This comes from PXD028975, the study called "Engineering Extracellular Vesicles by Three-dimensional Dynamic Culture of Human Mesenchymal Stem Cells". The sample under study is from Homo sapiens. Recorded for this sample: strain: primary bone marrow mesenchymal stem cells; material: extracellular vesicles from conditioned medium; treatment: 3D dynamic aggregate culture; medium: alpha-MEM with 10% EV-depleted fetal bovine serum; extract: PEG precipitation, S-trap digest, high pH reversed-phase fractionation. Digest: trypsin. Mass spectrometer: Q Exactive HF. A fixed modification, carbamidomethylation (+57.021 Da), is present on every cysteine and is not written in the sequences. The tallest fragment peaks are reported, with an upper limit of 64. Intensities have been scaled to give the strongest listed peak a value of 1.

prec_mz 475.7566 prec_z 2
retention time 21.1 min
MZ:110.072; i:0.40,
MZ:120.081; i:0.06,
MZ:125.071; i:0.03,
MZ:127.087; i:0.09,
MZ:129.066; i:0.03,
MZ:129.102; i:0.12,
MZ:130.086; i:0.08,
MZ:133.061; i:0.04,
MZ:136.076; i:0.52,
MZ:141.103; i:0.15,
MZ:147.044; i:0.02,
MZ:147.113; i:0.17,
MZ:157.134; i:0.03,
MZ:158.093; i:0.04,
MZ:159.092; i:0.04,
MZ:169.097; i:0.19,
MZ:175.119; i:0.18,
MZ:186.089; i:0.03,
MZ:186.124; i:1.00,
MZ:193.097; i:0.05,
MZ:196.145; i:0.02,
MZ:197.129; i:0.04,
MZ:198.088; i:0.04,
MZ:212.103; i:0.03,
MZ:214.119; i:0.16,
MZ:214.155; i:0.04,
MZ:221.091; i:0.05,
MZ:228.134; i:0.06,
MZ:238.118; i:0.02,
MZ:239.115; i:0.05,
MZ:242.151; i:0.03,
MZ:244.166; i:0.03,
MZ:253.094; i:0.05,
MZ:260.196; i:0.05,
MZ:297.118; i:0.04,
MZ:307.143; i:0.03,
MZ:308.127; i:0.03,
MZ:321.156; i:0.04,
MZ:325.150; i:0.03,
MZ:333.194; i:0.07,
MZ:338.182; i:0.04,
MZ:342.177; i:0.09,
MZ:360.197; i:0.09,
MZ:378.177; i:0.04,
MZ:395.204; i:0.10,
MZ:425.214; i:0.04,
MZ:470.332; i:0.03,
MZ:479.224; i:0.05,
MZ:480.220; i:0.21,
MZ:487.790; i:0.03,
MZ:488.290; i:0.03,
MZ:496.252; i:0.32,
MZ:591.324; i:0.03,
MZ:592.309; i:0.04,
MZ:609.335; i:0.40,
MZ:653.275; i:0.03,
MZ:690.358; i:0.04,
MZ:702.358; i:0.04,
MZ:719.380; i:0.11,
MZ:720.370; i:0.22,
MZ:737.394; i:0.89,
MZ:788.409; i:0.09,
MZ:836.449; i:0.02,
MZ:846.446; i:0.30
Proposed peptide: NVQLTGYR (very strong)
Elemental formula: C41H67N13O13 | Error: +0.5 ppm | Explained intensity: 62% | Bonds covered: 6 of 7 | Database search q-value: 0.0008 | Protein's organism: Homo sapiens | Observed mass: 949.499 Da | Residues the ladder does not order: N1-V2
Labelled peaks: {"imm Y": 136.076, "y1-NH3": 158.093, "y1": 175.119, "a2": 186.124, "internal-GY-CO": 193.097, "b2": 214.119, "internal-QL-CO": 214.155, "internal-GY": 221.091, "internal-VQ": 228.134, "internal-QL": 242.151, "y2-NH3": 321.156, "b3-NH3": 325.150, "y2": 338.182, "b3": 342.177, "y6-H2O++": 360.197, "y3-NH3": 378.177, "y3": 395.204, "y4-NH3": 479.224, "y4": 496.252, "y5-H2O": 591.324, "y5-NH3": 592.309, "y5": 609.335, "y6-H2O": 719.380, "y6-NH3": 720.370, "y6": 737.394}